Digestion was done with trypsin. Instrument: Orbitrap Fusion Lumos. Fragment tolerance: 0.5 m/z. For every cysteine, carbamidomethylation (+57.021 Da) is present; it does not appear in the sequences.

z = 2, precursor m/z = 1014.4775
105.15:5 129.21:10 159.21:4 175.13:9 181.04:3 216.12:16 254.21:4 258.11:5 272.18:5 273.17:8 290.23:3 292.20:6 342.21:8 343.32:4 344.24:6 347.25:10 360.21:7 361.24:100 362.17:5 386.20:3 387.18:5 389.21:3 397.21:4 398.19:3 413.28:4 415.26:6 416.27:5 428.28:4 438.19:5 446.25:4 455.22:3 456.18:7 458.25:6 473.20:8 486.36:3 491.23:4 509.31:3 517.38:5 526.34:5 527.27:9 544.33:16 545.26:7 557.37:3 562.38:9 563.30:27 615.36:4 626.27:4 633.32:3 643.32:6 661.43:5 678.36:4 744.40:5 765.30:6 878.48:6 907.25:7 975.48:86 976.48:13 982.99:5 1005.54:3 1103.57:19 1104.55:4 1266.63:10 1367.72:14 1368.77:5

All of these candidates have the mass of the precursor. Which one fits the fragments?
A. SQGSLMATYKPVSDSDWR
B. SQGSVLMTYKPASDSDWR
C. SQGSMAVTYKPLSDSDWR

It is C, SQGSMAVTYKPLSDSDWR. The number of matched b and y ions is 12 for A, 10 for B and 19 for C.

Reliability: 0.99
Fragment ions: 175.13 [y1], 361.24 [y2], 563.30 [y4], 678.36 [y5], 765.30 [y6], 975.48 [y8], 1103.57 [y9], 1266.63 [y10], 1367.72 [y11], 216.12 [b2], 273.17 [b3], 360.21 [b4], 491.23 [b5], 562.38 [b6], 527.27 [b10^2], 344.24 [y2-NH3], 458.25 [y3-H2O], 342.21 [b4-H2O], 473.20 [b5-H2O], 544.33 [b6-H2O], 643.32 [b7-H2O], 744.40 [b8-H2O], 633.32 [a7], 1005.54 [parent-H2O^2], 159.21 [imm(W)], 362.17 [y2 M+1], 976.48 [y8 M+1], 1104.55 [y9 M+1], 1368.77 [y11 M+1]